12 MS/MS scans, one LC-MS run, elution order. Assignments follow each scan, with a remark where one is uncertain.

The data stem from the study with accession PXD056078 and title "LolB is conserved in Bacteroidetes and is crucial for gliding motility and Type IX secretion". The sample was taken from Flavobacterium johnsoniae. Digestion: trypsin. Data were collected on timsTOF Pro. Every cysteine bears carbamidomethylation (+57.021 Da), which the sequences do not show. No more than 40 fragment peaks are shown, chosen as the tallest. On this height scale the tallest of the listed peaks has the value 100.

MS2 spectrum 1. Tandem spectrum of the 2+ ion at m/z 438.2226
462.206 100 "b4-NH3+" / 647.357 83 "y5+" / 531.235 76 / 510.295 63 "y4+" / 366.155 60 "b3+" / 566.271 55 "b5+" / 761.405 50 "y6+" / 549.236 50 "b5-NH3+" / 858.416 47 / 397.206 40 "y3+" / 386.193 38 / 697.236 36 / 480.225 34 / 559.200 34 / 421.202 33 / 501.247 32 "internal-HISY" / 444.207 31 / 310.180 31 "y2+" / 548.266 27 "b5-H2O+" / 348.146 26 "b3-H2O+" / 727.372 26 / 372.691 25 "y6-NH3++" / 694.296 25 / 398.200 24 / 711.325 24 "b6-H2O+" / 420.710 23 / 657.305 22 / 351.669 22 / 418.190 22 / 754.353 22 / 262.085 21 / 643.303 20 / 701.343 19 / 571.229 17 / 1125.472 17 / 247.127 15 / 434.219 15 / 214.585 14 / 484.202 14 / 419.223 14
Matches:
1. NNHISYK 99%
Theoretical neutral mass: 874.4297 Da; Backbone bonds with an ion: 5 of 6

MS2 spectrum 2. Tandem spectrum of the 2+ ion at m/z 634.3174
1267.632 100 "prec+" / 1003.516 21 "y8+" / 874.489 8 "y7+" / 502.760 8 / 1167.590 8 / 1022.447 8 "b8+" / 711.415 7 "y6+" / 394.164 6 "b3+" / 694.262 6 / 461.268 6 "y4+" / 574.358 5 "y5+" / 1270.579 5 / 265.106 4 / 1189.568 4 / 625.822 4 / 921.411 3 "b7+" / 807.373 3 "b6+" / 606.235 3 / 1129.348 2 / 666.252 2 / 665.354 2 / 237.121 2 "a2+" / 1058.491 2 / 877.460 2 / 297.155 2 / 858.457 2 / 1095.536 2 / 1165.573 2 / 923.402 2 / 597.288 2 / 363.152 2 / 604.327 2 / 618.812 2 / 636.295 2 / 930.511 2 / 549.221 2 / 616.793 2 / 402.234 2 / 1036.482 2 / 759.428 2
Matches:
1. TYEYHINTVK 99%
Theoretical neutral mass: 1266.6245 Da; Backbone bonds with an ion: 7 of 9

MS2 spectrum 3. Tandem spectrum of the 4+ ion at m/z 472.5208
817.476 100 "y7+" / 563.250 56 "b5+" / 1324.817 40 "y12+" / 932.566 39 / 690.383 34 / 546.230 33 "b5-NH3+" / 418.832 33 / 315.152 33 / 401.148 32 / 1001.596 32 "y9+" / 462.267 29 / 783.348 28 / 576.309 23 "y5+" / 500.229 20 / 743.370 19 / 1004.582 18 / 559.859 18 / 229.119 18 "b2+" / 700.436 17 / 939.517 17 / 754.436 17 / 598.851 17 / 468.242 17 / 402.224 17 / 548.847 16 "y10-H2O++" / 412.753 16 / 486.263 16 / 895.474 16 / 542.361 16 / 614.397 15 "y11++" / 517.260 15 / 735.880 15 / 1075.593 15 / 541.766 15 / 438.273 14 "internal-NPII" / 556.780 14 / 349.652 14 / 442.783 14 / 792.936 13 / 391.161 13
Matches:
1. VEYGNPIIAIKIDKEGK 90%
Theoretical neutral mass: 1886.0513 Da; Backbone bonds with an ion: 6 of 16

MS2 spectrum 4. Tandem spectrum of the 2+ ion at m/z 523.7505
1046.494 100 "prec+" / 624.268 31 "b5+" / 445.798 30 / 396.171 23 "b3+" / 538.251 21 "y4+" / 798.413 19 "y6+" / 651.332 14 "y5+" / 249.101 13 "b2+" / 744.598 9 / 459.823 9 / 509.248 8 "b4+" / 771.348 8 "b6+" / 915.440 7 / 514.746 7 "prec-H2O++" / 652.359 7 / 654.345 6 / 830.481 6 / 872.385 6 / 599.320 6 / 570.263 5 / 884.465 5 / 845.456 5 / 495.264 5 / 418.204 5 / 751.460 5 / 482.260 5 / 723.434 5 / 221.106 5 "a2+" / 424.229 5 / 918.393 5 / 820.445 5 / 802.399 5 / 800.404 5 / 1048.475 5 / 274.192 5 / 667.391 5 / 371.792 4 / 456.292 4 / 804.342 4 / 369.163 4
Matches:
1. [Gln->pyro-Glu]-QHFIDFEK 99%
Theoretical neutral mass: 1045.4869 Da; Backbone bonds with an ion: 5 of 7

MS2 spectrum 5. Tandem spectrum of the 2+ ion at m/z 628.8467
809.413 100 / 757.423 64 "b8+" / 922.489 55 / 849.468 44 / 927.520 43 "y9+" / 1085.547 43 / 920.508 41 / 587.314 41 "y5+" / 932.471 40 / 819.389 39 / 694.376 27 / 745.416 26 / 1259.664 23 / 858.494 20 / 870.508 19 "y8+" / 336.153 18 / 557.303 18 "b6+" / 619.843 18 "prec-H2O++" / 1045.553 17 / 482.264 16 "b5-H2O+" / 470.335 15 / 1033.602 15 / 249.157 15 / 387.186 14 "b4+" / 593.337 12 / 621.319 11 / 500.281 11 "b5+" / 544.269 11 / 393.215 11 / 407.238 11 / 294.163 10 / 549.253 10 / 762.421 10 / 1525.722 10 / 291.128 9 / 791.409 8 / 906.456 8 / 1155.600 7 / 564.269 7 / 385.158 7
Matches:
1. SEIGIGISEVPR 99%
Theoretical neutral mass: 1255.6772 Da; Backbone bonds with an ion: 6 of 11
Further peaks fit a co-eluting peptide: TAYIDTSVLM[Oxidation]K/2 at m/z 629.32, with b5+ 564.269, y5+ 593.337, y7+ 809.413, y8+ 922.489

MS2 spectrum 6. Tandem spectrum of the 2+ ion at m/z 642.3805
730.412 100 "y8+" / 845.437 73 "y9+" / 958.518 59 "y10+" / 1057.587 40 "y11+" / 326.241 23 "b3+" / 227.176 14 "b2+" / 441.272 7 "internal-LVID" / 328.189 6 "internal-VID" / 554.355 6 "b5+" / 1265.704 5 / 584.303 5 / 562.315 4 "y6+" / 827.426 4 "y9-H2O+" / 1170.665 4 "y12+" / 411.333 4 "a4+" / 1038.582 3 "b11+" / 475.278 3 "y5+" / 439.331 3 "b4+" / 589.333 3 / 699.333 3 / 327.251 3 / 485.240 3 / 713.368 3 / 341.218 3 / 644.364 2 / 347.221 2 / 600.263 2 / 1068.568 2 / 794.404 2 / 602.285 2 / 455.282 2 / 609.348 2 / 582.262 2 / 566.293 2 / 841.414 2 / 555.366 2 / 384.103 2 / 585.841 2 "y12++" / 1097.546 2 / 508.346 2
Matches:
1. LLVIDPASGATVK 99%
Theoretical neutral mass: 1282.7497 Da; Backbone bonds with an ion: 8 of 12

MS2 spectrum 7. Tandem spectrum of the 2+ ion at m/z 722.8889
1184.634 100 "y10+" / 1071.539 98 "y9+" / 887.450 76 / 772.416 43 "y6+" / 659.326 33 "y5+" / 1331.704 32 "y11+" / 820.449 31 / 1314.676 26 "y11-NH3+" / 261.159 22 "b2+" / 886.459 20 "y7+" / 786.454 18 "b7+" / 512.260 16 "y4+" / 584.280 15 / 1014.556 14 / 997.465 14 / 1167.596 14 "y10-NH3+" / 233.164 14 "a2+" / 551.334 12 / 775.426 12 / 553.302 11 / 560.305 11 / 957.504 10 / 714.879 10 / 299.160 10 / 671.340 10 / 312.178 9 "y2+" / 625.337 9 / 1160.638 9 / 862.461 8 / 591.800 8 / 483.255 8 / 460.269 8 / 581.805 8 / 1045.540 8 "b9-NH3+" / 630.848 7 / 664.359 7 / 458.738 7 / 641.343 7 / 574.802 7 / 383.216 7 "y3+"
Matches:
1. LFLGQNIFEAHR 99%
Theoretical neutral mass: 1443.7623 Da; Backbone bonds with an ion: 9 of 11

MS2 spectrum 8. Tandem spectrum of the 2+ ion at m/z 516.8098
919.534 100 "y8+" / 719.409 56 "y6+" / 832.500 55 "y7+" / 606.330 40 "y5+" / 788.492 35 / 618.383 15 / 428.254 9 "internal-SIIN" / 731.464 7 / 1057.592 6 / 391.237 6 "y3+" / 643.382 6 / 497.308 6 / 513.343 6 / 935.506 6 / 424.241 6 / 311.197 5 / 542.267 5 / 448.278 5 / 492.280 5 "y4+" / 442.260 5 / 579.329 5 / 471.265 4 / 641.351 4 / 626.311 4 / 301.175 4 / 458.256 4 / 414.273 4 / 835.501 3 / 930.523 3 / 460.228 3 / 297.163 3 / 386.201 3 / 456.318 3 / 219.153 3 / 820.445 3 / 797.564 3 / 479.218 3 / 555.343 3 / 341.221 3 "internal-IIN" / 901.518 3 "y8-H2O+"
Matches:
1. ISIINTLMK 99%
Theoretical neutral mass: 1031.6049 Da; Backbone bonds with an ion: 6 of 8

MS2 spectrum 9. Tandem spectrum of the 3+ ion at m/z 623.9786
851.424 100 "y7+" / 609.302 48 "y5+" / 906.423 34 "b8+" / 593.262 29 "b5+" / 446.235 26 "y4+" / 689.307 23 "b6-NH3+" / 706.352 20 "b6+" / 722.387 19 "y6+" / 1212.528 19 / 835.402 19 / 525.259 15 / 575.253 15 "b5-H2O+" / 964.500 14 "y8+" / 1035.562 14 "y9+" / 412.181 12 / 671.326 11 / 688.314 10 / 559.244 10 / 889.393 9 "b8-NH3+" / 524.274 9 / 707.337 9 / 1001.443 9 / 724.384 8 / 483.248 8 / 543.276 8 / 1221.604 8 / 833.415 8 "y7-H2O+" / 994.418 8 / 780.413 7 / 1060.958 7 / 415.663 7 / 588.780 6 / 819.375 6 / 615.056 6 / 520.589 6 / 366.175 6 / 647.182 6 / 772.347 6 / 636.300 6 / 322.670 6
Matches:
1. YSLDNIEAIELYNGQK 99%
Theoretical neutral mass: 1868.9156 Da; Backbone bonds with an ion: 8 of 15

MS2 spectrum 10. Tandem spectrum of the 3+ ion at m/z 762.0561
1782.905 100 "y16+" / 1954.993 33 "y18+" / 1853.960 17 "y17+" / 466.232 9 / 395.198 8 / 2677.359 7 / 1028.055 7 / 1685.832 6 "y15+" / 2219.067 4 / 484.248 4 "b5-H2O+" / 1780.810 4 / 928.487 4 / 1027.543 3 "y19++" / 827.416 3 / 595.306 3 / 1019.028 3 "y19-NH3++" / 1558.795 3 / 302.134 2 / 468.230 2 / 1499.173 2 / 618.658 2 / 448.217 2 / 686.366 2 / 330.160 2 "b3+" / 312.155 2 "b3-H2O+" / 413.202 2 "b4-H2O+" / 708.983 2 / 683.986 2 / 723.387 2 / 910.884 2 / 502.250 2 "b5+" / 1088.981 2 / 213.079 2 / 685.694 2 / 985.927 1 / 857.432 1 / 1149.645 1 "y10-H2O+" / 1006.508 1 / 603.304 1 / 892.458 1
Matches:
1. ETVTAPQDFAGSDKFFSPLVK 90%
Theoretical neutral mass: 2283.1423 Da; Backbone bonds with an ion: 5 of 20

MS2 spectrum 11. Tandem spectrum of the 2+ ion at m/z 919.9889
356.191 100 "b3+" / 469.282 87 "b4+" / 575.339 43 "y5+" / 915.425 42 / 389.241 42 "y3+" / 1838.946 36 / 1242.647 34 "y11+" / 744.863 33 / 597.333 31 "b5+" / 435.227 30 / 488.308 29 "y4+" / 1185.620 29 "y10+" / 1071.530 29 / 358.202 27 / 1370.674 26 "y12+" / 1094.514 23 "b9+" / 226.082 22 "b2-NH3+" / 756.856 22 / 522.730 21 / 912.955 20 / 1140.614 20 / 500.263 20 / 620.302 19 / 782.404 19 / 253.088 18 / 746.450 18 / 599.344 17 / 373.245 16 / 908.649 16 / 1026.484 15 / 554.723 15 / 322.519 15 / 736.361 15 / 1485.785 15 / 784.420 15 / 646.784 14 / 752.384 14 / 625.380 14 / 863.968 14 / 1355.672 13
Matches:
1. NQLLQGNYYGISVLEK 50%
2. NQLLQGNYYGLSVLEK 50%
Leucine and isoleucine cannot be told apart here.

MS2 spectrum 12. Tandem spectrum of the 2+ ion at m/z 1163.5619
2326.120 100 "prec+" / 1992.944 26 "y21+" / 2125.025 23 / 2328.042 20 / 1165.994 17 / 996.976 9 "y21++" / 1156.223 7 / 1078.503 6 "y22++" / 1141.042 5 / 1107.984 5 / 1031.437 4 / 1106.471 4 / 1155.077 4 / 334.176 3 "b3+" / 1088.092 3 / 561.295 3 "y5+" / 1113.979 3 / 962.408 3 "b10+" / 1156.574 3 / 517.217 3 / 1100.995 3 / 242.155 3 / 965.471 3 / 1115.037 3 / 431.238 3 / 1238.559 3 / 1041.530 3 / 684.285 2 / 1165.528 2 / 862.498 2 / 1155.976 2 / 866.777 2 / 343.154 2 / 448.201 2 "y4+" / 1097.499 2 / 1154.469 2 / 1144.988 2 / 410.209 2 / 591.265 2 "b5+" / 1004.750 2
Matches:
1. GLYPCGEGAGYAGGIISAAIDGEK 90%
Theoretical neutral mass: 2325.0947 Da; Backbone bonds with an ion: 6 of 23